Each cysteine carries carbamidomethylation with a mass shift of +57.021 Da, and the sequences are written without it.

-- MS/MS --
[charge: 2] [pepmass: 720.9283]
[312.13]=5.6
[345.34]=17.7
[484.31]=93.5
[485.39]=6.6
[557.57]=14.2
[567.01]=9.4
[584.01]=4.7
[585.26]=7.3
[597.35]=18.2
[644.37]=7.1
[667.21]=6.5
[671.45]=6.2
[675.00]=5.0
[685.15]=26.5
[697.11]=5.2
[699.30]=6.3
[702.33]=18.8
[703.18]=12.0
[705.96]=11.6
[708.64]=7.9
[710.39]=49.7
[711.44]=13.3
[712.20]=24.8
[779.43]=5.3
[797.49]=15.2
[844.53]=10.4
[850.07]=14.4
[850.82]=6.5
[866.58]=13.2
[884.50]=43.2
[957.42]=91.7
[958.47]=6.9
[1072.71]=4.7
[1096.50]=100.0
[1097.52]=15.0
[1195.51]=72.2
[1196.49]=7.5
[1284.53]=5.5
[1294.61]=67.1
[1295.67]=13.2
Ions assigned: y_3 +VVK at 345.34; y_5 +PD at 557.57; y_6 +S at 644.37; y_8 +IS at 844.53; y_9 +L at 957.42; y_10 +D at 1072.71; y_12 +VI at 1284.53; b_4 at 484.31; b_5 +L at 597.35; b_6 +I at 710.39; b_7 +S at 797.49; b_8 +S at 884.50; b_10 +PD at 1096.50; b_11 +V at 1195.51; b_12 +V at 1294.61; b_7-H2O at 779.43; b_8-H2O at 866.58; precursor-H2O++ at 712.20; b_4 13C at 485.39; b_6 13C at 711.44; y_9 13C at 958.47; b_10 13C at 1097.52; b_11 13C at 1196.49; b_12 13C at 1295.67
Ranking:
#1 RVIDLISSPDVVK [firm, 99%]
Modifications: none
Formula: C64H113N17O20
Calculated mass: 1439.8348 Da
Bond coverage: 10 of 12
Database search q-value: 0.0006
Order not fixed by the main ion series: V2-I3, P9-D10

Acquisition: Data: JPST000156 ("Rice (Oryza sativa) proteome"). The sample derives from Oryza sativa. Peptides were produced with trypsin as the protease. Mass spectrometer: LTQ Orbitrap. Fragment m/z values are accurate only to about 0.5.